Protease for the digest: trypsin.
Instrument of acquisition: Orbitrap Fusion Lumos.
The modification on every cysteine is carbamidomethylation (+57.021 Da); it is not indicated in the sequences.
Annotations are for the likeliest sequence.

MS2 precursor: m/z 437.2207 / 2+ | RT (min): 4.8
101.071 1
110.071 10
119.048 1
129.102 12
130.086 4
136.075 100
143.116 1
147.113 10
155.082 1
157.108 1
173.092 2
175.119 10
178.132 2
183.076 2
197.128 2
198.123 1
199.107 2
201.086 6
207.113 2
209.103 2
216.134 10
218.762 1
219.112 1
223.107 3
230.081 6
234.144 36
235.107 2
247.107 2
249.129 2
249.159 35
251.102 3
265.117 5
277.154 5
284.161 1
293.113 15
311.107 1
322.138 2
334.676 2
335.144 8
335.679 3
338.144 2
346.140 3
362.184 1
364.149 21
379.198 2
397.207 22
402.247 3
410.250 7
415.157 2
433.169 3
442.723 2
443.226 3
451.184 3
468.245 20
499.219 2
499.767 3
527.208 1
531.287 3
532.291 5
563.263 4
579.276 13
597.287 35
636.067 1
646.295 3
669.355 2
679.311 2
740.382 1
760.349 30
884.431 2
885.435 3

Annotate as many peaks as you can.
y1 +K at 147.113, y2 +S at 234.144, y3 +Y at 397.207, y4 +A at 468.245, y5 +E at 597.287, y6 +Y at 760.349, b2 +LY at 277.154, y1-H2O at 129.102, y1-NH3 at 130.086, y2-H2O at 216.134, y3-H2O at 379.198, y5-H2O at 579.276, a2 at 249.159, int EA-CO at 173.092, int EA-H2O at 183.076, int EA at 201.086, int AY-CO at 207.113, int YS-CO at 223.107, int AY at 235.107, int YS at 251.102, int YE-CO at 265.117, int YE at 293.113, int AYS at 322.138, int YEA-H2O at 346.140, int YEA at 364.149, int EAYS at 451.184, int YEAY at 527.208, immonium Y at 136.075

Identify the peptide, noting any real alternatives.
1) LYEAYSK (0.99)

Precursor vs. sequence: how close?
-1.3 ppm, based on a calculated m/z of 437.2213.

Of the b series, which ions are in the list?
b2.

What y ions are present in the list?
y1, y2, y3, y4, y5 and y6.